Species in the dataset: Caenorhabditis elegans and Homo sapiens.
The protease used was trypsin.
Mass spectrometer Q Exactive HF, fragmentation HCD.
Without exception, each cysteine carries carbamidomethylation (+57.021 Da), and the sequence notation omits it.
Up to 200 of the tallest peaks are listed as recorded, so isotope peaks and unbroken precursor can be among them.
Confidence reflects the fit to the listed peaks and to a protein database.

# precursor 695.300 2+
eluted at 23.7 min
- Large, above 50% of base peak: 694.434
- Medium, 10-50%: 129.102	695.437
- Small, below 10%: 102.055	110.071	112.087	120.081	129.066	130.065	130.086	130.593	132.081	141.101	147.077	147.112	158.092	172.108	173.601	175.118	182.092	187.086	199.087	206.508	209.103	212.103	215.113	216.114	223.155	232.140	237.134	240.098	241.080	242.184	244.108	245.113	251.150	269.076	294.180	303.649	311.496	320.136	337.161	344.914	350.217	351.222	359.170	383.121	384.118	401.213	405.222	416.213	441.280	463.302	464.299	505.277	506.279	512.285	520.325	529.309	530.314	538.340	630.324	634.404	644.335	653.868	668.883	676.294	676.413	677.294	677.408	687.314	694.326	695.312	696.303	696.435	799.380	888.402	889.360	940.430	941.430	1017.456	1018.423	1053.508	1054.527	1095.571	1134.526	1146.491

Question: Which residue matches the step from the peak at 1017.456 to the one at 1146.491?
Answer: Gap 129.035: glutamate (E), residue mass 129.043.

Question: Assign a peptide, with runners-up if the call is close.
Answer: GWEEDEDPERK
Conf.: 0.99
Lower-ranked matches: -

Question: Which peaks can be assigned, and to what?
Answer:
| m/z | ion |
|---|---|
| 102.055 | immonium E |
| 112.087 | immonium R-NH3 |
| 129.102 | y1-H2O |
| 130.086 | y1-NH3 |
| 147.112 | y1 |
| 216.114 | a2 |
| 244.108 | b2 |
| 245.113 | b2 13C |
| 512.285 | y4-NH3 |
| 529.309 | y4 |
| 530.314 | y4 13C |
| 644.335 | y5 |
| 888.402 | y7 |
| 1017.456 | y8 |
| 1146.491 | y9 |

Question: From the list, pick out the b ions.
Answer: b2.

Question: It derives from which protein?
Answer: U4/U6.U5 tri-snRNP-associated protein 1 (SART1, O43290, Homo sapiens), residues 538 to 548.